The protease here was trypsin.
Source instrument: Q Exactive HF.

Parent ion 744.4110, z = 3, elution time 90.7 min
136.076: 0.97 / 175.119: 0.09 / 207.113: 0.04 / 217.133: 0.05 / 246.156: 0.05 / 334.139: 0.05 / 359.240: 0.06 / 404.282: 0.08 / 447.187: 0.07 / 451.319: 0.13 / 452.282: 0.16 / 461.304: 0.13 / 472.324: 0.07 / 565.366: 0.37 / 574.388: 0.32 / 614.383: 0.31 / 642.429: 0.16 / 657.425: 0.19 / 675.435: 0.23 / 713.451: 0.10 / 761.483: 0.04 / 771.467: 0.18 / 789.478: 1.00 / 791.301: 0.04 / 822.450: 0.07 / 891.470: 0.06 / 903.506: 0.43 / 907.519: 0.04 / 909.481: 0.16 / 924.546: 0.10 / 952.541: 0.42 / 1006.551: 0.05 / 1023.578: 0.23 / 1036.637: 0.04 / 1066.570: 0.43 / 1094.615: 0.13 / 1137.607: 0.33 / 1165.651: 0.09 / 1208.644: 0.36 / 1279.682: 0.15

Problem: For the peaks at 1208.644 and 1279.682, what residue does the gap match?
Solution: The gap is 71.038, which matches alanine (A), residue mass 71.037.

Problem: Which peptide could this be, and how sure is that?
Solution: [TMTpro]-VGLTNYAAAYC[Carbamidomethyl]TGLLLAR
Confidence in the match: 0.99

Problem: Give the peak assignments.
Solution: 789.48 = b5, 136.08 = Y immonium, 903.51 = y8, 1066.57 = y9, 952.54 = b6, 1208.64 = y11, 1137.61 = y10, 574.39 = b3, 675.44 = b4, 1023.58 = b7, 657.43 = b4-H2O, 771.47 = b5-H2O, 642.43 = y6, 1279.68 = y12, 1094.62 = b8, 461.30 = b2, 924.55 = a6, 175.12 = y1, 1165.65 = b9, 404.28 = b1, 472.32 = y4, 359.24 = y3, 246.16 = y2, 1006.55 = b7-NH3, 761.48 = a5

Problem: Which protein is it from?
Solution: Large ribosomal subunit protein uL18 (Rpl5, P09895), residues 90 to 107; it is shared, with other genes numbering 1.

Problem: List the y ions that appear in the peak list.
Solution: y1, y2, y3, y4, y6, y8, y9, y10, y11 and y12.